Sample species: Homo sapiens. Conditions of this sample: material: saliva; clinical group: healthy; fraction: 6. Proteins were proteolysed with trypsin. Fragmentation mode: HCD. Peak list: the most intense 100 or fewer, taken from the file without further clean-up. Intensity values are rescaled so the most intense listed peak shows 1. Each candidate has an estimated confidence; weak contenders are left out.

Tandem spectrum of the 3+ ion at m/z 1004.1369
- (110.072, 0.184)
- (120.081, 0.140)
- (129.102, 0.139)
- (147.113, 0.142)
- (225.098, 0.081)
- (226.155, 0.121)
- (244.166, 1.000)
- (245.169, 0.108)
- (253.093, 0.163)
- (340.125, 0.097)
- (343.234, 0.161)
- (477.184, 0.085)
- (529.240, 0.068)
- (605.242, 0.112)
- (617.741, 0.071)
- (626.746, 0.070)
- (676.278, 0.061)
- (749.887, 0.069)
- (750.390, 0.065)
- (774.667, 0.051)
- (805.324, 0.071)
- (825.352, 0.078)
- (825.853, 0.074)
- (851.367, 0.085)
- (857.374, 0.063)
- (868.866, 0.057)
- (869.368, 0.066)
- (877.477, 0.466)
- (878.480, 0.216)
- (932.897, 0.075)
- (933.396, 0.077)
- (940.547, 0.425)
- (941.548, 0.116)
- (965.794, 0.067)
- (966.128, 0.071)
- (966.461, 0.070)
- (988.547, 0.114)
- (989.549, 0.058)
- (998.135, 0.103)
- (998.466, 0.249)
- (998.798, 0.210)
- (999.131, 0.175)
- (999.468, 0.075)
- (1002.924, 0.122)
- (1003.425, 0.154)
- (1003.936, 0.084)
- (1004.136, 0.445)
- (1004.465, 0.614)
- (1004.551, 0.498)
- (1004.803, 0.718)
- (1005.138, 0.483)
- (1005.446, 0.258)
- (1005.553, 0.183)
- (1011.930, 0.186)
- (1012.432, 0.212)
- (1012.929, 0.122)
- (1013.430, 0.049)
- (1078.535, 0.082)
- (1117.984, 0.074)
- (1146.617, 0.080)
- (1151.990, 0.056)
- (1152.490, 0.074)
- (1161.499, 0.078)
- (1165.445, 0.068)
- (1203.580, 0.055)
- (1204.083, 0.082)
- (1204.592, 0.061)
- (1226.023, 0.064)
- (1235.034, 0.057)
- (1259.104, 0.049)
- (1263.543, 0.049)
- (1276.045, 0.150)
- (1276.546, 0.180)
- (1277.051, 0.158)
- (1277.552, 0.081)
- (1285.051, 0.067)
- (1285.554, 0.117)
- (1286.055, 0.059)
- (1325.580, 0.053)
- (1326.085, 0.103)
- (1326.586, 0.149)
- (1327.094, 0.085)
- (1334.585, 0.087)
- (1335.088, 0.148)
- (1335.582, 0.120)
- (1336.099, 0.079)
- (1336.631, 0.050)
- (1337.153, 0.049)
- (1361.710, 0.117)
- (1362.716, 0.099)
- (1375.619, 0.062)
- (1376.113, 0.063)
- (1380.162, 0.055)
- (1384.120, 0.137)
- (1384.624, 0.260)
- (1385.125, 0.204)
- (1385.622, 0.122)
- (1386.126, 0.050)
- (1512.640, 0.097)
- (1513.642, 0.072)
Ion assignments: y1 (147.113) | y2 (244.166) | y3 (343.234) | y9 (988.547) | y11 (1146.617) | y13 (1361.710) | y14^2+ (749.887) | y23^2+ (1203.580) | y27^3+ (965.794) | b2 (253.093) | b3 (340.125) | b4 (477.184) | b5 (605.242) | b6 (676.278) | b7 (805.324) | b11 (1165.445) | b12^2+ (626.746) | b14 (1512.640) | b15^2+ (825.352) | b16^2+ (868.866) | b17^2+ (932.897) | b19^2+ (1011.930) | b24^2+ (1285.051) | b25^2+ (1334.585) | b26^2+ (1384.120) | y1-H2O (129.102) | y2-H2O (226.155) | y24-NH3^2+ (1259.104) | b12-H2O^2+ (617.741) | b22-H2O^2+ (1151.990) | b23-NH3^2+ (1226.023) | b24-H2O^2+ (1276.045) | b25-H2O^2+ (1325.580) | b26-NH3^2+ (1375.619) | a2 (225.098) | parent-H2O^3+ (998.135) | parent-NH3^3+ (998.466) | parent^3+ (1004.136) | immonium H (110.072) | immonium F (120.081) | y2 13C (245.169) | y14^2+ 13C (750.390) | b15^2+ 13C (825.853) | b16^2+ 13C (869.368) | b17^2+ 13C (933.396) | y27^3+ 13C (966.128) | y27^3+ 13C2 (966.461) | y9 13C (989.549) | parent-NH3^3+ 13C (998.798) | parent-NH3^3+ 13C2 (999.131) | parent-NH3^3+ 13C3 (999.468) | parent^3+ 13C (1004.465) | parent^3+ 13C2 (1004.803) | parent^3+ 13C3 (1005.138) | b19^2+ 13C (1012.432) | b19^2+ 13C2 (1012.929) | b19^2+ 13C3 (1013.430) | b22-H2O^2+ 13C (1152.490) | y23^2+ 13C (1204.083) | y23^2+ 13C2 (1204.592) | b24-H2O^2+ 13C (1276.546) | b24-H2O^2+ 13C2 (1277.051) | b24-H2O^2+ 13C3 (1277.552) | b24^2+ 13C (1285.554) | b24^2+ 13C2 (1286.055) | b25-H2O^2+ 13C (1326.085) | b25-H2O^2+ 13C2 (1326.586) | b25-H2O^2+ 13C3 (1327.094) | b25^2+ 13C (1335.088) | b25^2+ 13C2 (1335.582) | y13 13C (1362.716) | b26-NH3^2+ 13C (1376.113) | b26^2+ 13C (1384.624) | b26^2+ 13C2 (1385.125) | b26^2+ 13C3 (1385.622) | b14 13C (1513.642)
Peptide matches:
1) DHSHQAEASSDSIFHSQGTPNSFTVVPK	0.99
Formula: C129H192N38O46; Calculated mass: 3009.3853 Da; Mass error: +1.2 ppm; Intensity explained: 76%; Taxon: Homo sapiens; Precursor neutral mass: 3009.389 Da; Stretches of unproven order: A8-D11, I13-F14, G18-T19, P20-T24